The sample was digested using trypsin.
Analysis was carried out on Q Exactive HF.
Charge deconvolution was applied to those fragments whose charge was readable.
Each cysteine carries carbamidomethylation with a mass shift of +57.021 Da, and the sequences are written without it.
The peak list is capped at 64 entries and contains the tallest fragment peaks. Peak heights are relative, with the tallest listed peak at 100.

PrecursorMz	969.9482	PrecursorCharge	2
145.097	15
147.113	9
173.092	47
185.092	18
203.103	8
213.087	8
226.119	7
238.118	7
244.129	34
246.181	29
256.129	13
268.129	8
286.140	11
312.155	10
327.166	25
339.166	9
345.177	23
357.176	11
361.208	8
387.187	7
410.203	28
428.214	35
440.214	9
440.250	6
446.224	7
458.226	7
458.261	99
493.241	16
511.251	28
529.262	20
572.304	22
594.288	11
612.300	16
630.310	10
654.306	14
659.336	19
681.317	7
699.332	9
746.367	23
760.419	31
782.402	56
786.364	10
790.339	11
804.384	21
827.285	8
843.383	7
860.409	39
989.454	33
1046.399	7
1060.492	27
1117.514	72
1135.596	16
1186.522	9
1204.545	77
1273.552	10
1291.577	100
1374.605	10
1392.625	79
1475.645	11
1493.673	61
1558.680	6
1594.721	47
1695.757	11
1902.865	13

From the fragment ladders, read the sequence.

The precursor ion (m/z 969.9482, charge 2+) has a neutral mass of 1937.882 Da.

The y-ion series, read from the C-terminus, with a start of 19.018 (water plus a proton):
y1 147.113: +128.095 = K
y2 246.181: +99.068 = V
y3 361.208: +115.027 = D
y4 458.261: +97.053 = P
y5 572.304: +114.043 = N
y6 659.336: +87.032 = S
y7 746.367: +87.031 = S
y8 860.409: +114.042 = N
y9 989.454: +129.045 = E
y10 1060.492: +71.038 = A
y11 1117.514: +57.022 = G
y12 1204.545: +87.031 = S
y13 1291.577: +87.032 = S
y14 1392.625: +101.048 = T
y15 1493.673: +101.048 = T
y16 1594.721: +101.048 = T
y17 1695.757: +101.036 = T
Delta mass, final y ion to intact peptide (MH+): 243.13 = perhaps D + K, or R + S (order unknown)

In the b series, reading runs from the N-terminus and begins at a proton (1.007):
b2 173.092: +172.085 = perhaps A + T (order unknown)
b3 244.129: +71.037 = A
b4 345.177: +101.048 = T
b5 446.224: +101.047 = T

Sequence with mass gaps: <172.085>ATTTTSSGAENSSNPDVK.

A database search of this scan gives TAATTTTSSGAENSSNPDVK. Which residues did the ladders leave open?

172.085 Da is TA, whose residues add up to 172.085.
Peptide mass: 1937.881 Da (calculated).

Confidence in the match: near certain, 99%
Peak annotations:
147.113  y1+
246.181  y2+
361.208  y3+
458.261  y4+
572.304  y5+
659.336  y6+
746.367  y7+
860.409  y8+
989.454  y9+
1060.492  y10+
1117.514  y11+
1204.545  y12+
1291.577  y13+
1392.625  y14+
1493.673  y15+
1594.721  y16+
1695.757  y17+
173.092  b2+
244.129  b3+
345.177  b4+
446.224  b5+
440.250  y4-H2O+
843.383  y8-NH3+
1374.605  y14-H2O+
226.119  b3-H2O+
327.166  b4-H2O+
428.214  b5-H2O+
529.262  b6-H2O+
630.310  b7-H2O+
145.097  a2+
185.092  int(PD-CO)
203.103  int(TT)
213.087  int(PD)
312.155  int(PDV)